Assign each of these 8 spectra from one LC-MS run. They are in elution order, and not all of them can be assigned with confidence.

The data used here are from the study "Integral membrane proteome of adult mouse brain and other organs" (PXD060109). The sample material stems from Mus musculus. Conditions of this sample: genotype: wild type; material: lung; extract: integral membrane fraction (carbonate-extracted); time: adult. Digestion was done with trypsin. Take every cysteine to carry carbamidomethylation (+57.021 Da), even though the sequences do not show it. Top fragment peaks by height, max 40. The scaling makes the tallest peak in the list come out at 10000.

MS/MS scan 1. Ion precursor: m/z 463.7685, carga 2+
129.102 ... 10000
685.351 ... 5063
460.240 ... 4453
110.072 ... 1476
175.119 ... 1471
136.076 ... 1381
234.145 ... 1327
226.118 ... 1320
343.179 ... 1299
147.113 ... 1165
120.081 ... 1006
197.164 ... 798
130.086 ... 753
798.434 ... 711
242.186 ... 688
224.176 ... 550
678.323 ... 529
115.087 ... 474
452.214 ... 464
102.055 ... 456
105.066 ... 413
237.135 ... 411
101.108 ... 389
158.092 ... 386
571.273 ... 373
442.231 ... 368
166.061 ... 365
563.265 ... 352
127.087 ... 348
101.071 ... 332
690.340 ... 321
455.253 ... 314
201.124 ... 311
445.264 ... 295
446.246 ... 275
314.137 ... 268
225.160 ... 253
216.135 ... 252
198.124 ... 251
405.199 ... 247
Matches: {"KLPQPESK": "high"}
Error: -0.9 ppm | Share of listed intensity explained: 74% | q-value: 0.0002 | Species: Mus musculus | Precursor neutral mass: 925.522 Da
Fragment ions: 147.113 (y1) | 234.145 (y2) | 460.240 (y4) | 685.351 (y6) | 343.179 (y6(2+)) | 798.434 (y7) | 242.186 (b2) | 129.102 (y1-H2O) | 130.086 (y1-NH3) | 216.135 (y2-H2O) | 442.231 (y4-H2O) | 571.273 (y5-NH3) | 224.176 (b2-H2O) | 225.160 (b2-NH3) | 101.108 (a1) | 455.253 (parent-NH3(2+)) | 198.124 (PQ-CO internal) | 226.118 (PQ internal) | 314.137 (PES internal) | 452.214 (PQPE internal) | 101.071 (immonium Q) | 102.055 (immonium E)

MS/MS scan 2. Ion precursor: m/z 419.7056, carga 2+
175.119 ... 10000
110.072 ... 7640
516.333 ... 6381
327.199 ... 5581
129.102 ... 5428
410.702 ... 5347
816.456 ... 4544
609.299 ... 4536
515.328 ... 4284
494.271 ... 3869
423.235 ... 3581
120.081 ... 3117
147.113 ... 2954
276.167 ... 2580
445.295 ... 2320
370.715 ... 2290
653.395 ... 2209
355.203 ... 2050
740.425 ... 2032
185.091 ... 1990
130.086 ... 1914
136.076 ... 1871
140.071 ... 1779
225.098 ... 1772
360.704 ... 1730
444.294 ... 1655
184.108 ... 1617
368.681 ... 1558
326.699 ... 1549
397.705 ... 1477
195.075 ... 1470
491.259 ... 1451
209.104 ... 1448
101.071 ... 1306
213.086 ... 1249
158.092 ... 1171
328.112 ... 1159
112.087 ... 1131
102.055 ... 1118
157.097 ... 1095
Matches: {"QTDAFTR": "high"}
Error: -1.7 ppm | Share of listed intensity explained: 35% | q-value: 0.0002 | Species: Mus musculus | Precursor neutral mass: 837.397 Da
Fragment ions: 175.119 (y1) | 276.167 (y2) | 423.235 (y3) | 494.271 (y4) | 609.299 (y5) | 158.092 (y1-NH3) | 213.086 (b2-NH3) | 328.112 (b3-NH3) | 101.071 (a1) | 410.702 (parent-H2O(2+)) | 112.087 (immonium R-NH3) | 120.081 (immonium F)

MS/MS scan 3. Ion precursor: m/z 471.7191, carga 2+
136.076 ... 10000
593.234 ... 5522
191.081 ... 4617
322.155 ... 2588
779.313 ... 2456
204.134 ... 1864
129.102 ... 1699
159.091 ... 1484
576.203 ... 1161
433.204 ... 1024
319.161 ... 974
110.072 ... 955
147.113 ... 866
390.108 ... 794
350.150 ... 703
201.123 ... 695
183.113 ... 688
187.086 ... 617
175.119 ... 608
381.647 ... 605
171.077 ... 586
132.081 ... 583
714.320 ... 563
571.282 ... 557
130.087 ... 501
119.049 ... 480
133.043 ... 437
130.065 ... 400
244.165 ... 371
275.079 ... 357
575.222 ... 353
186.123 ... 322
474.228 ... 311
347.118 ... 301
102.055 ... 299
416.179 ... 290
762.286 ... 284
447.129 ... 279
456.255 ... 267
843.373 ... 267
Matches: {"VEWDEHK": "fairly high"}
Error: -0.7 ppm | Share of listed intensity explained: 15% | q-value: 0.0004 | Precursor neutral mass: 941.424 Da
Fragment ions: 147.113 (y1) | 714.320 (y5) | 843.373 (y6) | 129.102 (y1-H2O) | 130.087 (y1-NH3) | 201.123 (a2) | 102.055 (immonium E) | 110.072 (immonium H) | 159.091 (immonium W)
Looks chimeric with: YWCNDGK (2+, m/z 471.69): 204.134 (y2) | 319.161 (y3) | 350.150 (b2) | 433.204 (y4) | 593.234 (y5) | 779.313 (y6)

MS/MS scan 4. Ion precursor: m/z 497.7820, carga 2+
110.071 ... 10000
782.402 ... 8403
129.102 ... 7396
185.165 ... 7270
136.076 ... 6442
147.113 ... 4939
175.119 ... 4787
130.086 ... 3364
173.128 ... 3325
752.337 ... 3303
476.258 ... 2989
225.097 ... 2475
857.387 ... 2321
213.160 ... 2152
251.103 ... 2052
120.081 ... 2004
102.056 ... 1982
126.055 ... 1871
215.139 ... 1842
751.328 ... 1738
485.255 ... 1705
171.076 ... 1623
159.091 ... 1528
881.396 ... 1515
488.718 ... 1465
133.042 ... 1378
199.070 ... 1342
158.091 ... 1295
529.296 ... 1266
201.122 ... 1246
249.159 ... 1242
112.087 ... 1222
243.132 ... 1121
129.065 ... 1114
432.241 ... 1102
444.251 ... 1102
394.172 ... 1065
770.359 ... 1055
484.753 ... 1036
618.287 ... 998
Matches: {"VLSGYQTVK": "fairly high"}
Error: -0.0 ppm | Share of listed intensity explained: 38% | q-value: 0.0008 | Species: Mus musculus | Precursor neutral mass: 993.549 Da
Fragment ions: 147.113 (y1) | 782.402 (y7) | 213.160 (b2) | 129.102 (y1-H2O) | 130.086 (y1-NH3) | 185.165 (a2) | 136.076 (immonium Y)

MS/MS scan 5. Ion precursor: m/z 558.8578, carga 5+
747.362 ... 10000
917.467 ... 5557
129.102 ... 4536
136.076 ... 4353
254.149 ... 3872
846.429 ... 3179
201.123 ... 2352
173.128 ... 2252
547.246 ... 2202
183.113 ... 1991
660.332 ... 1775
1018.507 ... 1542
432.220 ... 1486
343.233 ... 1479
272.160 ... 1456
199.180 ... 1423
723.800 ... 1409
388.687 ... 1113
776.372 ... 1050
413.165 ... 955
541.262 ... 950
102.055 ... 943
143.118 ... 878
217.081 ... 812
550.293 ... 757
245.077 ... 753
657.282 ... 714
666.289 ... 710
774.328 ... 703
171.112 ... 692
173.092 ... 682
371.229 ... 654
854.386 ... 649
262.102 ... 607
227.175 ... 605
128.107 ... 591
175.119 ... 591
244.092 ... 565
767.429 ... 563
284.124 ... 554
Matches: {"LLKPGEEPSEYTDEEDTKDHSKQD": "fairly high"}
Error: +0.4 ppm | Share of listed intensity explained: 20% | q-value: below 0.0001 | Species: Mus musculus | Precursor neutral mass: 2789.253 Da
Fragment ions: 262.102 (y2) | 666.289 (y11(2+)) | 723.800 (y12(2+)) | 774.328 (y13(2+)) | 227.175 (b2) | 767.429 (b7) | 244.092 (y2-H2O) | 245.077 (y2-NH3) | 657.282 (y11-H2O(2+)) | 199.180 (a2) | 102.055 (immonium E) | 136.076 (immonium Y)

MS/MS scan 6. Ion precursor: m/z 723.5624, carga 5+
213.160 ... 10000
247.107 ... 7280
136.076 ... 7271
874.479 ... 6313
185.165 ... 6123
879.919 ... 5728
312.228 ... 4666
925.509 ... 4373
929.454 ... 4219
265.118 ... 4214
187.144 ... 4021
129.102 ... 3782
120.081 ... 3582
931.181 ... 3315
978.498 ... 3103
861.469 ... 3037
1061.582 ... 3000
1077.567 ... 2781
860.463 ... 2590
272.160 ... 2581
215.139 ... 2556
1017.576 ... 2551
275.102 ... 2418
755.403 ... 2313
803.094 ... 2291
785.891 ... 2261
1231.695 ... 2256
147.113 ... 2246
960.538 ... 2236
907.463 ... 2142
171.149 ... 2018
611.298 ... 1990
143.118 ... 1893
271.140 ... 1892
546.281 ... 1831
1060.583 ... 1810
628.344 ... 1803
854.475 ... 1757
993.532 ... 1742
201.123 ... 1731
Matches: {"EYDDNGEGITIFRPLHLANKFEDKTVAYTEK": "low"}
Precursor neutral mass: 3612.776 Da
Fragment ions: 147.113 (y1) | 611.298 (y5) | 803.094 (y20(3+)) | 874.479 (y22(3+)) | 931.181 (y24(3+)) | 929.454 (b16(2+)) | 129.102 (y1-H2O) | 275.102 (b2-H2O) | 265.118 (a2) | 272.160 (GIT internal) | 120.081 (immonium F) | 136.076 (immonium Y)

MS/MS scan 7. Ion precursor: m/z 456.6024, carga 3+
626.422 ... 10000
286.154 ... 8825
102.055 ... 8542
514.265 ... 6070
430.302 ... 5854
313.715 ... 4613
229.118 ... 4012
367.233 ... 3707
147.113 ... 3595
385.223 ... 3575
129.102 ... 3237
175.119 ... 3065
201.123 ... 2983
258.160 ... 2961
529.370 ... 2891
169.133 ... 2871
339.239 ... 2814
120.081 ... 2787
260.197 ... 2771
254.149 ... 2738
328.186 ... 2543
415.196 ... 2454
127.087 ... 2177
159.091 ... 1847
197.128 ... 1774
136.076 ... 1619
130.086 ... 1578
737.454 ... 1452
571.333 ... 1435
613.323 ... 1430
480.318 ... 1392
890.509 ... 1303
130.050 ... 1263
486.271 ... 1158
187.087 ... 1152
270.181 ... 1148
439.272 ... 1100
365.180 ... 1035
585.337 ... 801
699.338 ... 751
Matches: {"VWVEVEPVGLLK": "high"}
Error: -0.5 ppm | Share of listed intensity explained: 81% | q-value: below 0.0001 | Species: Mus musculus | Precursor neutral mass: 1366.785 Da
Fragment ions: 147.113 (y1) | 260.197 (y2) | 430.302 (y4) | 529.370 (y5) | 626.422 (y6) | 313.715 (y6(2+)) | 286.154 (b2) | 385.223 (b3) | 514.265 (b4) | 129.102 (y1-H2O) | 130.086 (y1-NH3) | 737.454 (y7-H2O) | 258.160 (a2) | 486.271 (a4) | 169.133 (PV-CO internal) | 197.128 (PV internal) | 201.123 (VE-CO internal) | 229.118 (VE internal) | 254.149 (PVG internal) | 270.181 (VGL internal) | 328.186 (VEV internal) | 367.233 (PVGL internal) | 415.196 (WVE internal) | 480.318 (PVGLL internal) | 102.055 (immonium E) | 159.091 (immonium W)

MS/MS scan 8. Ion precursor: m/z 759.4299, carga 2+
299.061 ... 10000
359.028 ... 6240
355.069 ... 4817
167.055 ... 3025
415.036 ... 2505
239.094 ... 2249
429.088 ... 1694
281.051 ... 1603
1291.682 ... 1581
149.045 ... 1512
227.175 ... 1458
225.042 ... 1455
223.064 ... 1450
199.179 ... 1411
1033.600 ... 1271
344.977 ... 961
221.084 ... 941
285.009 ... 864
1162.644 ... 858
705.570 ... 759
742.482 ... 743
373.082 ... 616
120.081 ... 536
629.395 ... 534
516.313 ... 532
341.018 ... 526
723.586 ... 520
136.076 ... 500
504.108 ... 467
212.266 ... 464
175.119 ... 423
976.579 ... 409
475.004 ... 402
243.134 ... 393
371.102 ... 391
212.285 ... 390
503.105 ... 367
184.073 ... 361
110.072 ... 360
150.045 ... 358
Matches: {"ILEEGSFLLEVLR": "high"}
Error: -3.2 ppm | Share of listed intensity explained: 17% | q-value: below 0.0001 | Species: Mus musculus | Precursor neutral mass: 1516.845 Da
Fragment ions: 175.119 (y1) | 516.313 (y4) | 629.395 (y5) | 742.482 (y6) | 976.579 (y8) | 1033.600 (y9) | 1162.644 (y10) | 1291.682 (y11) | 227.175 (b2) | 199.179 (a2) | 120.081 (immonium F)